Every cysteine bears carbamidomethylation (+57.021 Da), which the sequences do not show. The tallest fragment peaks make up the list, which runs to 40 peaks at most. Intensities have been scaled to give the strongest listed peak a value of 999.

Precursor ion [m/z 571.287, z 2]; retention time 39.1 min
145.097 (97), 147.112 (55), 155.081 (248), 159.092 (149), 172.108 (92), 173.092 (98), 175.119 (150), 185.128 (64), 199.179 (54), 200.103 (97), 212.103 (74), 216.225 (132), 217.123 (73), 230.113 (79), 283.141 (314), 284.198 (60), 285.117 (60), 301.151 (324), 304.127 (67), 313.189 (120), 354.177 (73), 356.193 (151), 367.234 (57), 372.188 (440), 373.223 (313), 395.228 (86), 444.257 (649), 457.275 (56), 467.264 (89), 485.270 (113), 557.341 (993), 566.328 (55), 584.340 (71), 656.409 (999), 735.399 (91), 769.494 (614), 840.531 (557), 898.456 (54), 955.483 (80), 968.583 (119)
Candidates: {"WGYSTSAITR": "90%"}
Modifications: none
Elemental formula: C51H76N14O16
Bond coverage: 4 of 9
Precursor neutral mass: 1140.559 Da
Interpreted peaks: y1 at 175.119; imm W at 159.092; y7 at 735.399; y9 at 955.483; y8 at 898.456
Probable co-eluting peptide: ATQALVLAPTR, charge 2, m/z 570.84; its peaks: b2 at 173.092; b3 at 301.151; b4 at 372.188; y4 at 444.257; b5 at 485.270; y5 at 557.341; b6 at 584.340; y6 at 656.409; y7 at 769.494; y8 at 840.531; y9 at 968.583

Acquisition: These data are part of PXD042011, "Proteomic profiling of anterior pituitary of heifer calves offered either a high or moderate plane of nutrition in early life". Organism(s): Bos taurus. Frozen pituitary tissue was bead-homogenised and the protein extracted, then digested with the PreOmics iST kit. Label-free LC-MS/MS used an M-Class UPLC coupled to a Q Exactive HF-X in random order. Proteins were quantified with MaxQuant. The sample: material: anterior pituitary; time: 21 weeks of age. Digestion: trypsin. Fragmented by HCD.